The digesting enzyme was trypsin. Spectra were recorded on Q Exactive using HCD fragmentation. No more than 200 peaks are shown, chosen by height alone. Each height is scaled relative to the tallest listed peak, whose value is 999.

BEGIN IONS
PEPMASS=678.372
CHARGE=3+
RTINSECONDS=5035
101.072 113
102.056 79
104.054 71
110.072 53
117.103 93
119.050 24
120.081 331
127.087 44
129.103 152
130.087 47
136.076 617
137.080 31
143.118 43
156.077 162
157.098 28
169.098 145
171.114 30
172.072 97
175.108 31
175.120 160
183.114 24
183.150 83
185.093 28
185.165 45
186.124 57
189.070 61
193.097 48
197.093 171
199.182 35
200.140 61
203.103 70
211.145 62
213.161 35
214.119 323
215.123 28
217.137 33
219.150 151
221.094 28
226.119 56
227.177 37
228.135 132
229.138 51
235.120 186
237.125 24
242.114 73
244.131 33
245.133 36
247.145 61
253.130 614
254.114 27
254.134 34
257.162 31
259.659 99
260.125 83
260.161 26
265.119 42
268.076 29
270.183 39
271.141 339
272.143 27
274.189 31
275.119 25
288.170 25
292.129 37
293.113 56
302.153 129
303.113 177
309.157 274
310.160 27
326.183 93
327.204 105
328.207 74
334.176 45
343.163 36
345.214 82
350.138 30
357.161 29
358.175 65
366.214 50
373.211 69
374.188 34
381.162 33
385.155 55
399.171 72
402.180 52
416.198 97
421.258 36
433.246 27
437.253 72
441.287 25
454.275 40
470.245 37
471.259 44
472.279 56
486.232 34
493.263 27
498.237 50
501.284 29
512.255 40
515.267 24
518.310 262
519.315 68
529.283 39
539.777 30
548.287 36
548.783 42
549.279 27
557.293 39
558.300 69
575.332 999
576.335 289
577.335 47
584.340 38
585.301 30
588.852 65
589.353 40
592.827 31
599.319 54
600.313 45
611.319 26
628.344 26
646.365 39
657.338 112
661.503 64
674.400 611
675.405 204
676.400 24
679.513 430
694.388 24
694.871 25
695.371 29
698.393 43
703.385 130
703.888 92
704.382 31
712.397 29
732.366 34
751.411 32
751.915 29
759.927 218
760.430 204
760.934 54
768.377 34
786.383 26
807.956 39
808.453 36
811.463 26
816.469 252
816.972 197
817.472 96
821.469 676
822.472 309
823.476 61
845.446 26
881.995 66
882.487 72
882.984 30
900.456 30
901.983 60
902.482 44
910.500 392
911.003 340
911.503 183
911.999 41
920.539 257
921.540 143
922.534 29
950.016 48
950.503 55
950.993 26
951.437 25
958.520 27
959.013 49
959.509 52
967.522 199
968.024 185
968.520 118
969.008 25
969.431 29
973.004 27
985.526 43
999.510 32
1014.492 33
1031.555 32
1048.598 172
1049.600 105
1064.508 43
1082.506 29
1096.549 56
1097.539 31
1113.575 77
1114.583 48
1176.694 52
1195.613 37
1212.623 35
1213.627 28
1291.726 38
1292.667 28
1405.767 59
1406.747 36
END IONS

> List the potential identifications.
#1 VNGMLLNDKQVFVGPFVR, probability 0.99

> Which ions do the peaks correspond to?
575.332 is y5 | 821.469 is y7 | 253.130 is b3-18 | 674.400 is y6 | 910.500 is y16^2+ | 911.003 is y16^2+ isotope | 271.141 is b3 | 120.081 is Imm-F | 214.119 is b2 | 822.472 is y7 isotope | 576.335 is y5 isotope | 518.310 is y4 | 920.539 is y8 | 816.469 is y14^2+ | 759.927 is y13^2+ | 675.405 is y6 isotope | 760.430 is y13^2+ isotope | 967.522 is y17^2+ | 816.972 is y14^2+ isotope | 968.024 is y17^2+ isotope | 911.503 is y16^2+ 2nd isotope | 303.113 is int NGM | 1048.598 is y9 | 197.093 is b2-17 | 175.120 is y1 | 129.103 is int VG-28 | 219.150 is int VF-28 | 921.540 is y8 isotope | 228.135 is int LN | 703.385 is y12^2+ | 302.153 is int GML | 968.520 is y17^2+ 2nd isotope | 101.072 is Imm-Q | 1049.600 is y9 isotope | 259.659 is y4^2+ | 172.072 is int NG | 416.198 is int NGML | 817.472 is y14^2+ 2nd isotope | 703.888 is y12^2+ isotope | 1113.575 is b10 | 104.054 is Imm-M | 558.300 is y5-17 | 519.315 is y4 isotope | 881.995 is y15^2+ | 358.175 is int NDK | 588.852 is y10^2+ | 247.145 is int VF | 823.476 is y7 2nd isotope | 200.140 is int LN-28 | 189.070 is int GM | 901.983 is y16-17^2+ | 1405.767 is y12 | 186.124 is a2 | 1096.549 is b10-17 | 385.155 is b4-17 | 760.934 is y13^2+ 2nd isotope | 959.509 is y17-17^2+ isotope | 402.180 is b4 | 1176.694 is y10 | 229.138 is int LN isotope | 498.237 is b5-17 | 959.013 is y17-17^2+ | 1114.583 is b10 isotope | 577.335 is y5 2nd isotope | 902.482 is y16-17^2+ isotope | 471.259 is int LNDK | 985.526 is b9 | 548.783 is b10-17^2+ | 911.999 is y16^2+ 3rd isotope | 589.353 is y10^2+ isotope | 807.956 is y14-17^2+ | 557.293 is b10^2+ | 646.365 is y11^2+ | 1291.726 is y11 | 1195.613 is b11-17 | 227.177 is int LL | 548.287 is b10-18^2+ | 808.453 is y14-17^2+ isotope | 245.133 is int ML | 421.258 is y3 | 343.163 is int LND | 199.182 is int LL-28 | 486.232 is int NDKQ | 254.134 is b3-18 isotope | 374.188 is a4 | 217.137 is int ML-28 | 244.131 is int DK | 751.411 is y13-17^2+ | 257.162 is y2-17 | 274.189 is y2 | 501.284 is y4-17 | 751.915 is y13-17^2+ isotope | 695.371 is y12-17^2+ isotope | 157.098 is int VG | 215.123 is b2 isotope | 272.143 is b3 isotope | 254.114 is b3-17 | 958.520 is y17-18^2+ | 493.263 is b9^2+ | 260.161 is y4^2+ isotope | 611.319 is b6-17 | 694.871 is y12-17^2+ | 288.170 is y5^2+ | 515.267 is b5

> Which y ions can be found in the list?
y1, y2, y3, y4, y5, y6, y7, y8, y9, y10, y11, y12, y13, y14, y15, y16 and y17.

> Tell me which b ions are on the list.
b2, b3, b4, b5, b9 and b10.

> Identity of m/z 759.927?
Peak m/z 759.927 -> y13^2+: the last 13 residues (LNDKQVFVGPFVR), charge 2+.